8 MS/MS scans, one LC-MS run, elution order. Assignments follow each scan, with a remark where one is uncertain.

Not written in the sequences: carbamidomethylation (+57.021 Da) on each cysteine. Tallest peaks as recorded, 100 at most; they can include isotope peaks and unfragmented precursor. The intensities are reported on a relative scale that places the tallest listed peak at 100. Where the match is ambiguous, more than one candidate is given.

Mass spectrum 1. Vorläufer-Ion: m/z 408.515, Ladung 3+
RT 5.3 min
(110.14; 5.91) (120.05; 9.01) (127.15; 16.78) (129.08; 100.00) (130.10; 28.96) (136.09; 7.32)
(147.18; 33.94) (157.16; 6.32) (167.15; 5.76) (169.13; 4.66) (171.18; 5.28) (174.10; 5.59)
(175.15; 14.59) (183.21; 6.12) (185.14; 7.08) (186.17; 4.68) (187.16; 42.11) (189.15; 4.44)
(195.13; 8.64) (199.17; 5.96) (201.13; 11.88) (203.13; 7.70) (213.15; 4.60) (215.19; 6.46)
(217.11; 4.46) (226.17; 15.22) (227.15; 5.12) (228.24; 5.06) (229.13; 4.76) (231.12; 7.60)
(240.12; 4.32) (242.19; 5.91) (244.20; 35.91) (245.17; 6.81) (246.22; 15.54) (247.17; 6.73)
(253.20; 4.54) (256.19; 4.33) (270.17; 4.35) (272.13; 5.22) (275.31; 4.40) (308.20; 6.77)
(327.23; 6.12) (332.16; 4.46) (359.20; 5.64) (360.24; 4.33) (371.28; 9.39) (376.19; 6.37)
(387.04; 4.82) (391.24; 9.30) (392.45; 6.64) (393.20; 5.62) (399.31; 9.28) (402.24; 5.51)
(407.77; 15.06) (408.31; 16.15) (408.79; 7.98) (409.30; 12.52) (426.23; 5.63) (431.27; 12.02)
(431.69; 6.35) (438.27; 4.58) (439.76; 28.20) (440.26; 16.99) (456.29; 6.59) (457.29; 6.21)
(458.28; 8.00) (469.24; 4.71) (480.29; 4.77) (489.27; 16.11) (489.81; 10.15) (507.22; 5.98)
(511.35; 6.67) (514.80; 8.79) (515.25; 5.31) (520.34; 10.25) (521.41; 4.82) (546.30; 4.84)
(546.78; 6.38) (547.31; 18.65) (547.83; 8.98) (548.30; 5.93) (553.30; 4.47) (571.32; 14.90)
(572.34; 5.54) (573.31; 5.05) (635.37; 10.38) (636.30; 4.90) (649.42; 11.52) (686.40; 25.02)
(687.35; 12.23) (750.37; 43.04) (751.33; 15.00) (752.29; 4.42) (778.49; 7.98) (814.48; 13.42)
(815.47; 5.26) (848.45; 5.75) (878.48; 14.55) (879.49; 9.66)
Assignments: 147.18 [y1+]; 244.20 [y2+]; 391.24 [y3+]; 520.34 [y4+]; 635.37 [y5+]; 750.37 [y6+]; 878.48 [y7+]; 439.76 [y7++]; 489.27 [y8++]; 129.08 [y1-H2O+]; 226.17 [y2-H2O+]; 571.32 [b5-H2O+]; 521.41 [y4+ isotope]; 572.34 [b5-H2O+ isotope]; 636.30 [y5+ isotope]; 751.33 [y6+ isotope]; 879.49 [y7+ isotope]
Candidate: MDVKDDEM(+15.99)PK
Assignment confidence: 99%
Mods: oxidation on M8 | Elemental formula: C49H82N12O20S2 | Monoisotopic mass: 1222.5210 Da

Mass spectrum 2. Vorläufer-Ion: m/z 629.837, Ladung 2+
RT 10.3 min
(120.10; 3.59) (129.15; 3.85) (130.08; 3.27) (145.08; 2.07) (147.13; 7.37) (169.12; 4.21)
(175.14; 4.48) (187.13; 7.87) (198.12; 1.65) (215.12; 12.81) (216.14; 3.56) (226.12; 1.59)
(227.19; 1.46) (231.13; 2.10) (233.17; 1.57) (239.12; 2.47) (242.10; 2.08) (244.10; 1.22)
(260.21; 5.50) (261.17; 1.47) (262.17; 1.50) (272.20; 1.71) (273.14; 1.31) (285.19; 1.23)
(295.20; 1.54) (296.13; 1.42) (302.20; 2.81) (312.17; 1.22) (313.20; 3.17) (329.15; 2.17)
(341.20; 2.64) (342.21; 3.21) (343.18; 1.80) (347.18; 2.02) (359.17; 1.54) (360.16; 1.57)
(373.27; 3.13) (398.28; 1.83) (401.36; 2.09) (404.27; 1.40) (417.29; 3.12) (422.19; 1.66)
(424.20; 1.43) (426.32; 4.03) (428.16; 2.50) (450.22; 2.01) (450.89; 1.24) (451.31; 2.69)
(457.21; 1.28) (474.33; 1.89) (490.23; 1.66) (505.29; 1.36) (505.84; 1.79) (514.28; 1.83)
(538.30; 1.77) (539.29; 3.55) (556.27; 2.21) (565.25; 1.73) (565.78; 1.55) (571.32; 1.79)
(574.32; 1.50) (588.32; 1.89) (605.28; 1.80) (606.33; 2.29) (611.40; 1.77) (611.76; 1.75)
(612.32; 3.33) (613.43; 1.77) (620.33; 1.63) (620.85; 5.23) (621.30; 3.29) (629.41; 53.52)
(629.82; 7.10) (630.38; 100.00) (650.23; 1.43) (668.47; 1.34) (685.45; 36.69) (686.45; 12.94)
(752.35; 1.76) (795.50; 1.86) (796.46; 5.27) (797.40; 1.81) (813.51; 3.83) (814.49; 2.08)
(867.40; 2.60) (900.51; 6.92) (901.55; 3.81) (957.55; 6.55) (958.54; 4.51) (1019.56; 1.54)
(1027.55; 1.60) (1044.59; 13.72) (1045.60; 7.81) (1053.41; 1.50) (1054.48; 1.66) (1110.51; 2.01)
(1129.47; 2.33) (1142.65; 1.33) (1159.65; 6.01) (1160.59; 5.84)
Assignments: 147.13 [y1+]; 260.21 [y2+]; 373.27 [y3+]; 474.33 [y4+]; 588.32 [y5+]; 685.45 [y6+]; 813.51 [y7+]; 900.51 [y8+]; 957.55 [y9+]; 1044.59 [y10+]; 1159.65 [y11+]; 215.12 [b2+]; 302.20 [b3+]; 359.17 [b4+]; 574.32 [b6+]; 129.15 [y1-H2O+]; 668.47 [y6-NH3+]; 795.50 [y7-H2O+]; 796.46 [y7-NH3+]; 1027.55 [y10-NH3+]; 1142.65 [y11-NH3+]; 341.20 [b4-H2O+]; 428.16 [b5-H2O+]; 556.27 [b6-H2O+]; 187.13 [a2+]; 620.85 [prec-H2O++]; 686.45 [y6+ isotope]; 797.40 [y7-NH3+ isotope]; 814.49 [y7+ isotope]; 901.55 [y8+ isotope]; 958.54 [y9+ isotope]; 1045.60 [y10+ isotope]
Candidate: VDSGSQPNTIIK
Assignment confidence: 99%
Mods: none | Elemental formula: C53H91N15O20 | Monoisotopic mass: 1257.6565 Da

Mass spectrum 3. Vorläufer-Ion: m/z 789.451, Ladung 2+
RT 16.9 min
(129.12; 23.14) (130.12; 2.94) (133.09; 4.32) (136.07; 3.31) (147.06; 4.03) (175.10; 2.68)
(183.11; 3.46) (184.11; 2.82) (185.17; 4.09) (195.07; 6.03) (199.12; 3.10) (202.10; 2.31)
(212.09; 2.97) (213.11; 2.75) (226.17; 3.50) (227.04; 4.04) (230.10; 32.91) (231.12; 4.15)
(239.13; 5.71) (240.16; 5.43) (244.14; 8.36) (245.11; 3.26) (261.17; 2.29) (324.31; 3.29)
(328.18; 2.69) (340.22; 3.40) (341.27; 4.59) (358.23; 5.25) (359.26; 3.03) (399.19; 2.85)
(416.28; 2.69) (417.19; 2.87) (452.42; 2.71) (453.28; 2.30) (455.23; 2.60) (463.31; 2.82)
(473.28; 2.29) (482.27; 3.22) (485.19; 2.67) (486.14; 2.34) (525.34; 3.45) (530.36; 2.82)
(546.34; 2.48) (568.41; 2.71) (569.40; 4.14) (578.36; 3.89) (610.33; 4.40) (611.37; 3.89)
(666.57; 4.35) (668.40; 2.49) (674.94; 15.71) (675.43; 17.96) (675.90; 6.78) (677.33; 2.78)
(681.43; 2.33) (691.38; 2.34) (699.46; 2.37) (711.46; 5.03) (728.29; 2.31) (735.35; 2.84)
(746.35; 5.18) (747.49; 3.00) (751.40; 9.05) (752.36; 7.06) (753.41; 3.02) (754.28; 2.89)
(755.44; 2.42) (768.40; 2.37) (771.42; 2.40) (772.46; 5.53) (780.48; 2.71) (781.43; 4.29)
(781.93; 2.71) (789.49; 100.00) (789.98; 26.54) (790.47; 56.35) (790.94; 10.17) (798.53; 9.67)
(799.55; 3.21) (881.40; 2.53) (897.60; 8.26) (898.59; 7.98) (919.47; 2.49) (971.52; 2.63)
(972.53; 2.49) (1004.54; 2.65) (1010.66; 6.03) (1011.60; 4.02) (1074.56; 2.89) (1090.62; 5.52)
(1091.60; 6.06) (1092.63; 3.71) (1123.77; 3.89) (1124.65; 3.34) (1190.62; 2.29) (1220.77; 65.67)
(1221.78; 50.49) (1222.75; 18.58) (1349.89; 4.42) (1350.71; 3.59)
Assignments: 482.27 [y4+]; 610.33 [y6+]; 711.46 [y7+]; 798.53 [y8+]; 897.60 [y9+]; 1010.66 [y10+]; 1123.77 [y11+]; 1220.77 [y12+]; 674.94 [y13++]; 230.10 [b2+]; 358.23 [b3+]; 568.41 [b5+]; 681.43 [b6+]; 129.12 [y1-H2O+]; 781.43 [y8-NH3+]; 340.22 [b3-H2O+]; 341.27 [b3-NH3+]; 799.55 [y8+ isotope]; 1011.60 [y10+ isotope]; 1124.65 [y11+ isotope]; 1221.78 [y12+ isotope]
Candidate: TQKPIIVSTGASTFK
Assignment confidence: 99%
Mods: none | Elemental formula: C71H120N18O22 | Monoisotopic mass: 1576.8825 Da

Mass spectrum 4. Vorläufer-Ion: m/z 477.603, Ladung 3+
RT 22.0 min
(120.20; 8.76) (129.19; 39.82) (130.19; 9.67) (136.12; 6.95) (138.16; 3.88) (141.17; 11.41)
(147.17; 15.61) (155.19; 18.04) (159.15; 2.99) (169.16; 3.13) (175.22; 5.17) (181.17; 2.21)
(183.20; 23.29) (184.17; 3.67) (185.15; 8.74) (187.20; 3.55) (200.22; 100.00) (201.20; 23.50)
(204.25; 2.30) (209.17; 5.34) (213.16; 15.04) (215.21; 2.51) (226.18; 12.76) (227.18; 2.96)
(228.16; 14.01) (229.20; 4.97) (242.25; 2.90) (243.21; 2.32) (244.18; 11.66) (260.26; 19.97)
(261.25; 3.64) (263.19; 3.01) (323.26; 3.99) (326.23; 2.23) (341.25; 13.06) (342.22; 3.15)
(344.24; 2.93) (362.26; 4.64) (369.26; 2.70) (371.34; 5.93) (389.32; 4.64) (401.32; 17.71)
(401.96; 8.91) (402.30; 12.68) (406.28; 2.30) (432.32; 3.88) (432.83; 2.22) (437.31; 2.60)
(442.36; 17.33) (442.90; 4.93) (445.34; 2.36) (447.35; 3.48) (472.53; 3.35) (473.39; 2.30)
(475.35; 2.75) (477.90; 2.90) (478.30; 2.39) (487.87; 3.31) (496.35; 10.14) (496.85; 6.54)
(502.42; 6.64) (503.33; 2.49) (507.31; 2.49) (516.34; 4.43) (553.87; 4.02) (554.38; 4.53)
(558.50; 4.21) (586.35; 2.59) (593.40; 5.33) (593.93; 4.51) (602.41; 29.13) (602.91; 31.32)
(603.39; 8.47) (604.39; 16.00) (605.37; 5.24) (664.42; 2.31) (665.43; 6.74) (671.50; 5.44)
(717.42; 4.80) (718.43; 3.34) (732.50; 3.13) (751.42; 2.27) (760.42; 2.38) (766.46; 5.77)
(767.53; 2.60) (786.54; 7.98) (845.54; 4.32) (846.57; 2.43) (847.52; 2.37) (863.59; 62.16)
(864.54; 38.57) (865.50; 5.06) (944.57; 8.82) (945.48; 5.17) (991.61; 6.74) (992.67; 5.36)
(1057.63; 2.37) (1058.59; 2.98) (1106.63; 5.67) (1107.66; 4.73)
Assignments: 147.17 [y1+]; 260.26 [y2+]; 389.32 [y3+]; 502.42 [y4+]; 863.59 [y7+]; 432.32 [y7++]; 991.61 [y8+]; 496.35 [y8++]; 1106.63 [y9+]; 553.87 [y9++]; 602.41 [y10++]; 401.96 [y10+++]; 228.16 [b2+]; 129.19 [y1-H2O+]; 200.22 [a2+]; 136.12 [imm. Y]; 503.33 [y4+ isotope]; 864.54 [y7+ isotope]; 992.67 [y8+ isotope]; 1107.66 [y9+ isotope]
Candidate: NLPDKPTYLEIK
Assignment confidence: 99%
Mods: none | Elemental formula: C66H107N15O20 | Monoisotopic mass: 1429.7817 Da

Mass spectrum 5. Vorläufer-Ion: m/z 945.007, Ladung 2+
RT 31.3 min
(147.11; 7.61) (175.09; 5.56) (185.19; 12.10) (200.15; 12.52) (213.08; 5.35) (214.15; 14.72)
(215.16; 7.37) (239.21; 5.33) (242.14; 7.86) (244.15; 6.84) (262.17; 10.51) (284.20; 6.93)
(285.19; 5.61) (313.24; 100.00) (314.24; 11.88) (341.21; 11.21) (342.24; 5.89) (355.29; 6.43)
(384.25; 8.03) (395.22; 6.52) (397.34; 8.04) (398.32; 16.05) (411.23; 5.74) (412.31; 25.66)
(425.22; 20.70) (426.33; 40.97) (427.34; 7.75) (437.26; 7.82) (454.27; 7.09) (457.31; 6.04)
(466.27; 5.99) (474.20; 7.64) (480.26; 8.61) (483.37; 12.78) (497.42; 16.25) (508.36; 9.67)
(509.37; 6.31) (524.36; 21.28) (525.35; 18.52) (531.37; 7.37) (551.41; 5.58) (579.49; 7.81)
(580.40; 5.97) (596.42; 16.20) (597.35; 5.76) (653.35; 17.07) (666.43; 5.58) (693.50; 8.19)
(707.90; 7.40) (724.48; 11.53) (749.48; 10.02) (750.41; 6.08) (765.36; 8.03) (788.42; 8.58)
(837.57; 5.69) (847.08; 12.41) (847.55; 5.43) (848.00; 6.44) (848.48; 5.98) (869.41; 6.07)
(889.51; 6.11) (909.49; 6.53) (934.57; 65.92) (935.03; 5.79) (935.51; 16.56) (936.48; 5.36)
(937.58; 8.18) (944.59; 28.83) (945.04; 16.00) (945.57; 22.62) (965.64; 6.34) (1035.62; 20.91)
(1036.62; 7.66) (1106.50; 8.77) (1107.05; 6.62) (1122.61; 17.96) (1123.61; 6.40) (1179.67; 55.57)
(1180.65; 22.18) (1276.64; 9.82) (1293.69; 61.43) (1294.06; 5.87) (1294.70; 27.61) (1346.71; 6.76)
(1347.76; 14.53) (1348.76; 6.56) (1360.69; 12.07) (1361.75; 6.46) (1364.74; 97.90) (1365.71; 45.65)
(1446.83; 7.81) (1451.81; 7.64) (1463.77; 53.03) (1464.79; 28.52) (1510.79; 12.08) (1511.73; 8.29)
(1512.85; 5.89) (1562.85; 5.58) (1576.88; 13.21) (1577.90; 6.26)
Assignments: 147.11 [y1+]; 262.17 [y2+]; 425.22 [y3+]; 524.36 [y4+]; 653.35 [y5+]; 724.48 [y6+]; 934.57 [y8+]; 1035.62 [y9+]; 1122.61 [y10+]; 1179.67 [y11+]; 1293.69 [y12+]; 1364.74 [y13+]; 1463.77 [y14+]; 1576.88 [y15+]; 185.19 [b2+]; 313.24 [b3+]; 426.33 [b4+]; 525.35 [b5+]; 596.42 [b6+]; 244.15 [y2-H2O+]; 1276.64 [y12-NH3+]; 1346.71 [y13-H2O+]; 508.36 [b5-NH3+]; 579.49 [b6-NH3+]; 693.50 [b7-NH3+]; 749.48 [b8-H2O+]; 937.58 [b10-H2O+]; 1347.76 [b14-H2O+]; 398.32 [a4+]; 497.42 [a5+]; 427.34 [b4+ isotope]; 597.35 [b6+ isotope]; 1036.62 [y9+ isotope]; 1123.61 [y10+ isotope]; 1180.65 [y11+ isotope]; 1577.90 [y15+ isotope]
Candidate: LAQIVANGSTPLAEVYDK
Assignment confidence: 99%
Mods: none | Elemental formula: C84H137N21O28 | Monoisotopic mass: 1887.9942 Da

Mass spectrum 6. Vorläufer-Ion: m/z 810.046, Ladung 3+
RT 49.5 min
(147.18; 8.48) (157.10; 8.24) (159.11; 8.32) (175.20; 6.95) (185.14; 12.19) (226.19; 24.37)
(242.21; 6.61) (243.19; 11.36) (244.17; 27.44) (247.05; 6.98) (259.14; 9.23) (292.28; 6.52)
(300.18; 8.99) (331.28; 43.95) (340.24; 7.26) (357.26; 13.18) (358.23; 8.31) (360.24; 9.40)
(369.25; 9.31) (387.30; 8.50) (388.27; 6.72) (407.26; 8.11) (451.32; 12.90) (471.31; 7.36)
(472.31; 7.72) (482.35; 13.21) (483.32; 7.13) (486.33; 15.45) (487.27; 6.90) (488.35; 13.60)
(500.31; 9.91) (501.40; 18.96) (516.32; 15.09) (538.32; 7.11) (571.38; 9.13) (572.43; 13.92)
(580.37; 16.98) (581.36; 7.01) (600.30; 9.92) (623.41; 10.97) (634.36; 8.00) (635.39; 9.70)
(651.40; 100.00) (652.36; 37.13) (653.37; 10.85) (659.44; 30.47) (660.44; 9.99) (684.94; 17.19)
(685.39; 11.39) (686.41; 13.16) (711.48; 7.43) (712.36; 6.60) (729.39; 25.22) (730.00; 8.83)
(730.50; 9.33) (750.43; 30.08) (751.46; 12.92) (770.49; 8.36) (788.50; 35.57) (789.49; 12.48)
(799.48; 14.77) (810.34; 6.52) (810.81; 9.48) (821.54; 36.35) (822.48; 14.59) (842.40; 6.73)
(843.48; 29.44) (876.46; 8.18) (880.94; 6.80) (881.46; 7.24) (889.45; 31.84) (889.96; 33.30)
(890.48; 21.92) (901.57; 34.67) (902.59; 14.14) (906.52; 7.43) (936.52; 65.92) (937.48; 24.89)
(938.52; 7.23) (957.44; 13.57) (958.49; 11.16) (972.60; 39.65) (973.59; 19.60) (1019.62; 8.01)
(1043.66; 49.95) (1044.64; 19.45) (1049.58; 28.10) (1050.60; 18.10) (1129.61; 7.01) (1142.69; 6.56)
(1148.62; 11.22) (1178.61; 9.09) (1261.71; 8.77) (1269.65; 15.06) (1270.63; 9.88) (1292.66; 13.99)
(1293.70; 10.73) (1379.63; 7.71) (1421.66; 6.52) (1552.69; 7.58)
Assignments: 175.20 [y1+]; 451.32 [y3+]; 226.19 [y3++]; 580.37 [y4+]; 750.43 [y6+]; 821.54 [y7+]; 936.52 [y8+]; 1049.58 [y9+]; 1178.61 [y10+]; 1292.66 [y11+]; 1421.66 [y12+]; 711.48 [y12++]; 1552.69 [y13+]; 292.28 [b2+]; 407.26 [b3+]; 538.32 [b4+]; 876.46 [b7+]; 1379.63 [b11+]; 623.41 [a5+]; 634.36 [b5-NH3+ or y5-NH3+]; 651.40 [y5+ or b5+]; 889.45 [y15++ or b15++]; 581.36 [y4+ isotope]; 751.46 [y6+ isotope]; 822.48 [y7+ isotope]; 937.48 [y8+ isotope]; 1050.60 [y9+ isotope]; 1293.70 [y11+ isotope]
Candidate: YKDMIPQMENELDAVAEFER
Assignment confidence: 99%
Mods: none | Elemental formula: C105H162N26O36S2 | Monoisotopic mass: 2427.1086 Da

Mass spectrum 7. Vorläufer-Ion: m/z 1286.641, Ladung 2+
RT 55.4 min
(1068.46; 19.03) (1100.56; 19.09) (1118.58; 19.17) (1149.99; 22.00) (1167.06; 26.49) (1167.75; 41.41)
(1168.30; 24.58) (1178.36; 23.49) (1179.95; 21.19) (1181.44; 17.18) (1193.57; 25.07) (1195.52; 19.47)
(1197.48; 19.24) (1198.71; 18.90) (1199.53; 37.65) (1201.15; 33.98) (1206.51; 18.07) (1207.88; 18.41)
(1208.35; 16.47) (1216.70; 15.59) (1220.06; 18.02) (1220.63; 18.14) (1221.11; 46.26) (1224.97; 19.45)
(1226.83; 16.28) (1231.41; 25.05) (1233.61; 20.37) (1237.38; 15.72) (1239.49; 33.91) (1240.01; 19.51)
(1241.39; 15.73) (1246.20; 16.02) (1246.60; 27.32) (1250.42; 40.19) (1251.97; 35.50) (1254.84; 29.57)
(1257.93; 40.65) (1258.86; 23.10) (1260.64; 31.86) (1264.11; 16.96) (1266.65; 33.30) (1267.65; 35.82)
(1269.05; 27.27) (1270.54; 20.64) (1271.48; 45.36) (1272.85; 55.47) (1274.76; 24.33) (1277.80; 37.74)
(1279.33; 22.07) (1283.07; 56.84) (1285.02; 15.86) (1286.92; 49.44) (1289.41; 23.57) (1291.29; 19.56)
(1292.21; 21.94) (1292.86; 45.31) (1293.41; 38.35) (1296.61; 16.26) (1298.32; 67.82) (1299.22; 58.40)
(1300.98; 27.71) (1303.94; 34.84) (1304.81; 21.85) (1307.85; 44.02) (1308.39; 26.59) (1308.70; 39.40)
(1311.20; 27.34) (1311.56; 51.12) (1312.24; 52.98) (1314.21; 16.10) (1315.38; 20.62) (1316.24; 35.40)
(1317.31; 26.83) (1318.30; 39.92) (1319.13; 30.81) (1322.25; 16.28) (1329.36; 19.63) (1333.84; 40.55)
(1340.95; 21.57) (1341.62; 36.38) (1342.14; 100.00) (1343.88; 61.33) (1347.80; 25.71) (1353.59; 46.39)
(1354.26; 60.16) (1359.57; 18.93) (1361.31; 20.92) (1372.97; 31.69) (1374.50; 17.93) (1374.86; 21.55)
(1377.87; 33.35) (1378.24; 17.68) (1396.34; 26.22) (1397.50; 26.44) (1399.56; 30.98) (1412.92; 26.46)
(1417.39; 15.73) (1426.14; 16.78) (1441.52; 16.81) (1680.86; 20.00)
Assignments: 1197.48 [y11+]; 1296.61 [y12+]; 1680.86 [y18+]; 1277.80 [prec-H2O++]
Candidate: FYNSPVALGAGAGAVLGCTFAALGCK
Assignment confidence: 60%

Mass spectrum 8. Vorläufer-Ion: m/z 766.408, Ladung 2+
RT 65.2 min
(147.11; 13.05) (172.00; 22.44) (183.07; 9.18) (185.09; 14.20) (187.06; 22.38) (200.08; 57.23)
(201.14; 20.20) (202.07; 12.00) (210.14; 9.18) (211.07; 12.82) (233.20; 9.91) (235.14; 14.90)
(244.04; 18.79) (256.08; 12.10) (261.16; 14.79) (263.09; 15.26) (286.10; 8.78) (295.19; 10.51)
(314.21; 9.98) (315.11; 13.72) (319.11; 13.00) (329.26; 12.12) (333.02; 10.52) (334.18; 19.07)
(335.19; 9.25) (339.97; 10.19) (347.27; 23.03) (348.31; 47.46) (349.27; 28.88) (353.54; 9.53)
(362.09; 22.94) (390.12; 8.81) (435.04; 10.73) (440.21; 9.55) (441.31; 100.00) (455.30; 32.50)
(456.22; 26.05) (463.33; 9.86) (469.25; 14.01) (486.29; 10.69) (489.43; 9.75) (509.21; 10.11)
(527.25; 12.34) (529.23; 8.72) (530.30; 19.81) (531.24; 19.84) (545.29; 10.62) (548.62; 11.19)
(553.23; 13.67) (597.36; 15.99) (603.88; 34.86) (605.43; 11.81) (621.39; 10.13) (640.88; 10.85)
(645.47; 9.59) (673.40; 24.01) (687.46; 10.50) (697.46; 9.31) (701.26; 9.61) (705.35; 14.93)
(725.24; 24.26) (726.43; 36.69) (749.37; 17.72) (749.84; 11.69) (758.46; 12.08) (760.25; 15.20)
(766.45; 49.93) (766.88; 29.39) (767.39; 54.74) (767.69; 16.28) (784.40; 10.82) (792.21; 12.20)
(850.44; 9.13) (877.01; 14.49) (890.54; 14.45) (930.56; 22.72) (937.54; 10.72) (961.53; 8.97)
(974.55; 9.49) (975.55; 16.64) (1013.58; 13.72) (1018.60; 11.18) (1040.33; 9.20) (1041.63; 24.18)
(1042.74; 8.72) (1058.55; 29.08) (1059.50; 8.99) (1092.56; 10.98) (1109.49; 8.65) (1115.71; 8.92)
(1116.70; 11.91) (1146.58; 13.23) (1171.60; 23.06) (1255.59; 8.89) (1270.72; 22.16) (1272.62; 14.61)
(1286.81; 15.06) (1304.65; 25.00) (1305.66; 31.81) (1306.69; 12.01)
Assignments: 147.11 [y1+]; 605.43 [y5+]; 890.54 [y8+]; 961.53 [y9+]; 1018.60 [y10+]; 185.09 [b2+]; 314.21 [b3+]; 1058.55 [b11+]; 1270.72 [b13+]; 553.23 [b6-H2O+]; 286.10 [a3+]; 486.29 [a5+]; 1059.50 [b11+ isotope]
Candidate: IAEEAGAVSVMVLDK
Assignment confidence: 90%
Mods: none | Elemental formula: C66H114N16O23S | Monoisotopic mass: 1530.7963 Da

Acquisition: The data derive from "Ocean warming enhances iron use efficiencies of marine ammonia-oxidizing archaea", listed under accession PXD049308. Sample source (organism): Nitrosopumilus maritimus SCM1. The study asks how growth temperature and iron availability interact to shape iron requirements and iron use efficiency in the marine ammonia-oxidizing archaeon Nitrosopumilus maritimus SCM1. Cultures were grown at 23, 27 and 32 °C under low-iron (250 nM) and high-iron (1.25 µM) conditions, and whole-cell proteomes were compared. Proteolytic enzyme: trypsin. Acquisition instrument: Orbitrap Fusion. The fragment scans are low resolution (about ±0.5 m/z).